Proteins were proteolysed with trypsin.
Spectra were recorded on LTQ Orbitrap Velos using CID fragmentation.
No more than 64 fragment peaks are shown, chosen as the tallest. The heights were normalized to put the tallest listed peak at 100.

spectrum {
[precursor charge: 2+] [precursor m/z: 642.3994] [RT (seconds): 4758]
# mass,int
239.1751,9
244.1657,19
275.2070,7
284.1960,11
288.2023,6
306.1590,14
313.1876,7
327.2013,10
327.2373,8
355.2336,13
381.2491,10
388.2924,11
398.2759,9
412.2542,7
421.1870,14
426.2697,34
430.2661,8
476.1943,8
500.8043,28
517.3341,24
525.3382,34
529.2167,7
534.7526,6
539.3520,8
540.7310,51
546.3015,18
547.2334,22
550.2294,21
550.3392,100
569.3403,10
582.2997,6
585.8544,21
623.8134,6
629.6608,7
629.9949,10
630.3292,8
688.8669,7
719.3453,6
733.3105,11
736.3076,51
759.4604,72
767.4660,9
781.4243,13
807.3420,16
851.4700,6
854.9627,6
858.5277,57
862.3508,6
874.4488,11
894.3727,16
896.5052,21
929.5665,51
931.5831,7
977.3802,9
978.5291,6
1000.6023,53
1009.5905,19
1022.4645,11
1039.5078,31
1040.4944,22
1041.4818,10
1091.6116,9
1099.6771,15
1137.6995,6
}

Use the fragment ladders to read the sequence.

A precursor at m/z 642.3994 with charge 2+ means a neutral mass of 1282.784 Da.

The y series goes from the C-terminus, and its starting value is water plus a proton (19.018):
y2 275.2070: +256.1892 = a gap consistent with K + K
y3 388.2924: +113.0854 = L/I
y4 517.3341: +129.0417 = E
y6 759.4604: +242.1263 = perhaps E + L/I, or K + N (order unknown)
y7 858.5277: +99.0673 = V
y8 929.5665: +71.0388 = A
y9 1000.6023: +71.0358 = A
y10 1099.6771: +99.0748 = V
Remainder from the last y ion to MH+: 184.11 = perhaps A + L/I (order unknown)

We read the b series from the N-terminus, starting from a proton (1.007):
b? 284.1960: +283.1887 = a stretch that the mass alone does not identify
b? 355.2336: +71.0376 = A
b? 426.2697: +71.0361 = A
b? 525.3382: +99.0685 = V
b? 767.4660: +242.1278 = perhaps E + L/I, or K + N (order unknown)
b? 896.5052: +129.0392 = E
b? 1009.5905: +113.0853 = L/I
MH+ - H2O - last b ion: 256.19 = a gap consistent with K + K

The steps fix [gap 184.11]VAAV[gap 242.1278]EL[gap 256.1892], where a mass stands for residues that they leave open. L = Leu or Ile.

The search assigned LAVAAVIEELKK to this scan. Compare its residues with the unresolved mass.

LA accounts for the 184.11 gap (calc. 184.121).
IE accounts for the 242.1278 gap (calc. 242.127).
KK accounts for the 256.1892 gap (calc. 256.190).
Total: 1282.786 Da calculated, 1282.784 Da from the precursor.

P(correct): 0.99
Assignments: 550.3392: y10++ | 759.4604: y6 | 858.5277: y7 | 1000.6023: y9 | 929.5665: y8 | 426.2697: b5 | 525.3382: b6 | 500.8043: y9++ | 517.3341: y4 | 585.8544: y11++ | 896.5052: b9 | 1009.5905: b10 | 1099.6771: y10 | 355.2336: b4 | 284.1960: b3 | 388.2924: y3 | 398.2759: a5 | 767.4660: b8 | 327.2373: a4 | 313.1876: int AVAA | 275.2070: y2